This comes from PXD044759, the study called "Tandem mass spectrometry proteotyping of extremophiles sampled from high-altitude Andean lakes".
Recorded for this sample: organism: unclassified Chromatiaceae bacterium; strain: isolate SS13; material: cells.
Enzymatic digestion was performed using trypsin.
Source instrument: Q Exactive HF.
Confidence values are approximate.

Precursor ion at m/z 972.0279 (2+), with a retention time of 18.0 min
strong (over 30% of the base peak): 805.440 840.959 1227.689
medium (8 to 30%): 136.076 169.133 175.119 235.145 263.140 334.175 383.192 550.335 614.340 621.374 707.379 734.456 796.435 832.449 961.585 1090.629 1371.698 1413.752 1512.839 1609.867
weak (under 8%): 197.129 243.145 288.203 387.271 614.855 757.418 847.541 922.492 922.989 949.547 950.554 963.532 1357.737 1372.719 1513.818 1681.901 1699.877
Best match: VYAPVGEHENLLAYLVR
Certainty: 99%
Modifications: none | Molecular formula: C90H139N23O25 | Error: +5.1 ppm | Explained intensity: 80% | Precursor neutral mass: 1942.041 Da | Order taken from the database: P4-V5, G6-E7, L15-V16
What each peak is: [(175.12, "y(1)"), (387.27, "y(3)"), (550.34, "y(4)"), (621.37, "y(5)"), (734.46, "y(6)"), (847.54, "y(7)"), (961.59, "y(8)"), (1090.63, "y(9)"), (1227.69, "y(10)"), (1413.75, "y(12)"), (707.38, "y(12)++"), (1609.87, "y(14)"), (805.44, "y(14)++"), (840.96, "y(15)++"), (922.49, "y(16)++"), (263.14, "b(2)"), (334.18, "b(3)"), (796.44, "y(14)-H2O++"), (832.45, "y(15)-NH3++"), (235.15, "a(2)"), (169.13, "internal PV-CO"), (197.13, "internal PV"), (383.19, "internal PVGE"), (136.08, "imm Y"), (922.99, "y(16)++ isotope")]